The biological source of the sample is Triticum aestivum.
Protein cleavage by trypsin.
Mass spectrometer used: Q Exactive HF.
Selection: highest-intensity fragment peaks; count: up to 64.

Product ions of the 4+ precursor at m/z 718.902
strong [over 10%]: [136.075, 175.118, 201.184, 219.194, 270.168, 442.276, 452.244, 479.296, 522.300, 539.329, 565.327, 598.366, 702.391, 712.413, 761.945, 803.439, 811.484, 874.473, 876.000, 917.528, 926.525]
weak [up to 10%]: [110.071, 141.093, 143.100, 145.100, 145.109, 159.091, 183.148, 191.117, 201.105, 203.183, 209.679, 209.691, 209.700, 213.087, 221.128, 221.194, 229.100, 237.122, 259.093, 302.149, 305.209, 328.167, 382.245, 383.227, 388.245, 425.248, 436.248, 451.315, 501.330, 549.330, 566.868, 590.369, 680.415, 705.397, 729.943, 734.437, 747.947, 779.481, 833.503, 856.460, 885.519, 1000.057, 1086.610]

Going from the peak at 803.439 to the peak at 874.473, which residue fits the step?
The gap equals 71.034 and corresponds to alanine (A), which has a residue mass of 71.037.

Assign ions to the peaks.
175.118 -> y1, 442.276 -> y4, 539.329 -> y5, 270.168 -> y5(2+), 702.391 -> y6, 803.439 -> y7, 874.473 -> y8, 452.244 -> b1, 565.327 -> b2, 598.366 -> b5(2+), 712.413 -> b7(2+), 761.945 -> b8(2+), 811.484 -> b9(2+), 876.000 -> b10(2+), 926.525 -> b11(2+), 1000.057 -> b12(2+), 425.248 -> y4-NH3, 522.300 -> y5-NH3, 856.460 -> y8-H2O, 501.330 -> b2-CH4SO, 917.528 -> b11-H2O(2+), 201.105 -> internal PM-CO, 229.100 -> internal PM, 328.167 -> internal PMV, 136.075 -> immonium Y, 305.209 -> intact tag

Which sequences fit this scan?
  (+304.21)-M(+15.99)IPTK(+304.21)PMVVETFATYPPLGR [almost certain, 98%]

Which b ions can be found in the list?
b1, b2, b5, b7, b8, b9, b10, b11 and b12.